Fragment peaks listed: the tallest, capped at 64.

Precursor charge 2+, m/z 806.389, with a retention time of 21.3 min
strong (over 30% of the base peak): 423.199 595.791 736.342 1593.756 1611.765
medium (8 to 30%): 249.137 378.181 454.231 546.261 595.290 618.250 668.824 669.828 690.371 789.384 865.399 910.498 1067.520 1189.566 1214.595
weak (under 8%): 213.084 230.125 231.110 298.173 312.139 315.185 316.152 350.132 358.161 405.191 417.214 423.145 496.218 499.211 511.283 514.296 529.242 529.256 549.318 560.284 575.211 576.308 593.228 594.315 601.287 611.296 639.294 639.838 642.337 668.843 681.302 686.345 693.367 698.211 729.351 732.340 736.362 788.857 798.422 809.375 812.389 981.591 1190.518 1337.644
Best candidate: QFFPDLQPTDFEK - 0.90
Modifications: none | Formula: C76H106N16O23 | Calculated mass: 1610.7617 Da | Share of listed intensity explained: 36% | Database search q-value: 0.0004 | Source protein: Protein translocation protein SEC63 (SEC63, P14906) | Protein's organism: Saccharomyces cerevisiae | Measured neutral mass: 1610.763 Da | Order not shown by the fragments: Q1-F2, P4-Q7, T9-D10, F11-K13
Annotation:
405.191: b3-H2O
423.199: b3
454.231: int. PDLQ
595.290: y10++
618.250: b5-NH3
639.294: y5
668.824: y11++
736.342: y6
1189.566: b10
1611.765: p

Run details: The sample under study is from Saccharomyces cerevisiae. Experimental condition: strain: BY4741; material: isolated vacuoles; genotype: wild type; time: stationary phase. Proteolysis was carried out with trypsin.